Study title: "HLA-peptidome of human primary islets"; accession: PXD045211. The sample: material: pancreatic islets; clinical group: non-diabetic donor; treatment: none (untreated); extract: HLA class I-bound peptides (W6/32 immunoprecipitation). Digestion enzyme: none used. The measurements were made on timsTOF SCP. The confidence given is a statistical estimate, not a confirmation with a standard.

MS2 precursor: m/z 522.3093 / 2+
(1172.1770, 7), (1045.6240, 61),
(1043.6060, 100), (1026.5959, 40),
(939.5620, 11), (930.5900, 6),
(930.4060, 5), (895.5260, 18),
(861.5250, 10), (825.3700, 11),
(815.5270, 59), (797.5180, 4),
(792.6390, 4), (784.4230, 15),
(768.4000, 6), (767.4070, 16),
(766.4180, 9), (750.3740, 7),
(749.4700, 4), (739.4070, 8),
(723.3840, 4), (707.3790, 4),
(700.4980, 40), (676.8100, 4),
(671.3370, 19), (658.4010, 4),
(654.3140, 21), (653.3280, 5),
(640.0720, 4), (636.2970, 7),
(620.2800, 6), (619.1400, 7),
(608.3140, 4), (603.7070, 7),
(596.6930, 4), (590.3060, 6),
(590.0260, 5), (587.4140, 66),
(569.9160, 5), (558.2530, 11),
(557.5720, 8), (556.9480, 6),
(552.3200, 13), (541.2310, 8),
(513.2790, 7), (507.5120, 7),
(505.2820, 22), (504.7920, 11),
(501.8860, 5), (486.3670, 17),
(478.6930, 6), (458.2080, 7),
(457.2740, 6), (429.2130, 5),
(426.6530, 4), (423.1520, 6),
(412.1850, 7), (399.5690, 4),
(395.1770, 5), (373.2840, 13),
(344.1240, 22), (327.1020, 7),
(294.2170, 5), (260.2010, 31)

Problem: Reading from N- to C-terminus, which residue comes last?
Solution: Leucine or isoleucine, L/I.

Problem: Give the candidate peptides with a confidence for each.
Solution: NNDITLLKL
Estimated probability: 99%

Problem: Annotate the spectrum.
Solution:
- y2, 260.20
- b3, 344.12
- y3, 373.28
- y4, 486.37
- b5-NH3, 541.23
- b5, 558.25
- y5, 587.41
- b6-H2O, 653.33
- b6-NH3, 654.31
- b6, 671.34
- y6, 700.50
- b7-H2O, 766.42
- b7-NH3, 767.41
- b7-NH3 M+1, 768.40
- b7, 784.42
- y7-H2O, 797.52
- y7, 815.53
- parent, 1043.61

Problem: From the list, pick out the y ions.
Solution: y2, y3, y4, y5, y6 and y7.

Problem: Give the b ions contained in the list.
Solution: b3, b5, b6 and b7.

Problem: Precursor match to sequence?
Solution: Taking 522.3084 as the calculated m/z, the error equals +1.7 ppm.